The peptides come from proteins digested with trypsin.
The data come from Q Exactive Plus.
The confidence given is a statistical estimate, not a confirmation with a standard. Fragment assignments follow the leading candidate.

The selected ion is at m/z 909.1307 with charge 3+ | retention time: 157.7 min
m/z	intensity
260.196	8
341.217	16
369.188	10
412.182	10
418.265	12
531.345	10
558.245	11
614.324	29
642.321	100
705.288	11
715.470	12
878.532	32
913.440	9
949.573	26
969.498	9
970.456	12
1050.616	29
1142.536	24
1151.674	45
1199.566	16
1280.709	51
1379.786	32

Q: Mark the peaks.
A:
y2	260.196
y4	418.265
y5	531.345
y7	715.470
y8	878.532
y9	949.573
y10	1050.616
y11	1151.674
y12	1280.709
y13	1379.786
b3	369.188
b6	642.321
b9	913.440
b10	970.456
b12	1142.536
b13	1199.566
a6	614.324

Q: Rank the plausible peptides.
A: RPDSSVPSSGTAGM[Oxidation]VETTAYALLASLK
P(correct): 99%

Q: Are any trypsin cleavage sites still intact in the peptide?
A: Missed sites: 0.